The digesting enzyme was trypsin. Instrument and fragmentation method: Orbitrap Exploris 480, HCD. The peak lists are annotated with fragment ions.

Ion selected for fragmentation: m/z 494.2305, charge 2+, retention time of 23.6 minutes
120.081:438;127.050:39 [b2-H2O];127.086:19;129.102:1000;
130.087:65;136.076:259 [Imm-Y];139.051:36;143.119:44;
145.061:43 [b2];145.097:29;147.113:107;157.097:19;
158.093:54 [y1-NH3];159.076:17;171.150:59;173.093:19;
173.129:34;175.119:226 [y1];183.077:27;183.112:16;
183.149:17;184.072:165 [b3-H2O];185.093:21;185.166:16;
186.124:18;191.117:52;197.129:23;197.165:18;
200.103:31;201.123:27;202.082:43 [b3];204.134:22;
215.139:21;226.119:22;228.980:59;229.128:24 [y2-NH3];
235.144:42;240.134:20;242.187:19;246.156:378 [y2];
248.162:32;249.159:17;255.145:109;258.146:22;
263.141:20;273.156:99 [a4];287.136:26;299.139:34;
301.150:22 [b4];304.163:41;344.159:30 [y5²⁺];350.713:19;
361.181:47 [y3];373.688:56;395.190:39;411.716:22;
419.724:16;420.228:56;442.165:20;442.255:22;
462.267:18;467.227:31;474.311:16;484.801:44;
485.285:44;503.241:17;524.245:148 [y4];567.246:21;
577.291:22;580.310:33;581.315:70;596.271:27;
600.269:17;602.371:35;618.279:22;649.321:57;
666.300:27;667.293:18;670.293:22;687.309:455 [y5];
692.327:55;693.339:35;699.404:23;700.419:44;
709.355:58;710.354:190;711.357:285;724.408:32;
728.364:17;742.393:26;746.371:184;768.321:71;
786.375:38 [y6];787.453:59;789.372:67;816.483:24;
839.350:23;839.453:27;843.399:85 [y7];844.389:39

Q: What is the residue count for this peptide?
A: It has 9 residues.

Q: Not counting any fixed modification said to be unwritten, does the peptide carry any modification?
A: None.

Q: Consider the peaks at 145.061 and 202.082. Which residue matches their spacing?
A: Here the gap is 57.021, a match for glycine (G) with its residue mass of 57.021.

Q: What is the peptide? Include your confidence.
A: GSGVYYDAR (firm)

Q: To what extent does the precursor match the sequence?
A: Theory gives m/z 494.2302; the error is then +0.7 ppm.